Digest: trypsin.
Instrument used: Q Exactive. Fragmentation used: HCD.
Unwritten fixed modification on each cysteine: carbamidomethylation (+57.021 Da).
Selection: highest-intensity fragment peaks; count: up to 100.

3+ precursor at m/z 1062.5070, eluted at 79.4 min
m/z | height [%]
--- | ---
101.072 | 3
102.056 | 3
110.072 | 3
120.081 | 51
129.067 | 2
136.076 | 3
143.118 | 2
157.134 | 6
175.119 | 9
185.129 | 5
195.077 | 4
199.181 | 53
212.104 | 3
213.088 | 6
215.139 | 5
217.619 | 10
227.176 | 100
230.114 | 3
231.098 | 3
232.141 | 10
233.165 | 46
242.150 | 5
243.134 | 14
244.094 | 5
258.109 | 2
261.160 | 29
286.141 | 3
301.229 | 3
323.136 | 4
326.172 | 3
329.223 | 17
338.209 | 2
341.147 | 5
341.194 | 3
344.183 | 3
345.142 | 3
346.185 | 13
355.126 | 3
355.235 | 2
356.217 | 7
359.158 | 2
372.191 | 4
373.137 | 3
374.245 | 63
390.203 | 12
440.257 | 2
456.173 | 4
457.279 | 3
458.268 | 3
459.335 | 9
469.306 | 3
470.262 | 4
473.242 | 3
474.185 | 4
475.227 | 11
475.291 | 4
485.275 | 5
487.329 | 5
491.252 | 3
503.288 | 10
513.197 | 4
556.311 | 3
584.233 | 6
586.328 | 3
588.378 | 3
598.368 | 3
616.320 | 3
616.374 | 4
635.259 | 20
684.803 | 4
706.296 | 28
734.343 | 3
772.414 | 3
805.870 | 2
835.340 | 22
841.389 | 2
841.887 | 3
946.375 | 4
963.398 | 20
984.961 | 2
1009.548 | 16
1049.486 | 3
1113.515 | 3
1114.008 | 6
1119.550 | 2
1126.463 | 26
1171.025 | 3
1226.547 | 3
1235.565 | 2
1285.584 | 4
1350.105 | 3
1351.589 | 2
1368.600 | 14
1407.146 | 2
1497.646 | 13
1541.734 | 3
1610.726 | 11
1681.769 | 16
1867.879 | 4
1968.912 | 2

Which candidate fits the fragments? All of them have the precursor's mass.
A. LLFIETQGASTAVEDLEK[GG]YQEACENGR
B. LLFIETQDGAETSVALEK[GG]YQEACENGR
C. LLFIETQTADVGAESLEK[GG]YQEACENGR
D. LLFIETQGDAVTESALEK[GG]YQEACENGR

Best fit: B
Number of matched b and y ions: 21 for A, 28 for B, 21 for C and 24 for D.

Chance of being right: 99%
Interpreted peaks: imm. Q (101.072); imm. E (102.056); imm. F (120.081); int(GA) (129.067); imm. Y (136.076); int(AL-CO) (157.134); y(1)+ (175.119); int(AL) (185.129); a(2)+ (199.181); int(TQ-H2O) (212.104); int(ET-H2O) (213.088); int(IE-CO) (215.139); b(2)+ (227.176); int(TQ) (230.114); int(ET) (231.098); y(2)+ (232.141); int(LF-CO) (233.165); int(IE) (243.134); int(QD) (244.094); int(QE) (258.109); int(LF) (261.160); int(IET-H2O) (326.172); int(ETQ-H2O) (341.147); int(IET) (344.183); y(6)-NH3++ (345.142); y(3)+ (346.185); int(ETQ) (359.158); int(EK[GG]) (372.191); int(DGAE) (373.137); b(3)+ (374.245); int(FIE) (390.203); a(4)+ (459.335); int(ETQD) (474.185); y(4)+ (475.227); int(LEK[GG]) (485.275); b(4)+ (487.329); int(FIET) (491.252); int(LFIE) (503.288); int(ALEK[GG]) (556.311); a(5)+ (588.378); b(5)+ (616.374); y(5)+ (635.259); y(10)++ (684.803); y(6)+ (706.296); y(12)++ (805.870); y(7)+ (835.340); y(13)++ (841.389); y(13)++ isotope (841.887); y(8)-NH3+ (946.375); y(8)+ (963.398); y(16)++ (984.961); y(17)++ (1049.486); y(19)++ (1113.515); y(19)++ isotope (1114.008); y(9)+ (1126.463); y(20)++ (1171.025); y(21)-NH3++ (1226.547); y(22)++ (1285.584); y(23)++ (1350.105); y(10)+ (1368.600); y(11)+ (1497.646); y(12)+ (1610.726); y(13)+ (1681.769); y(15)+ (1867.879); y(16)+ (1968.912)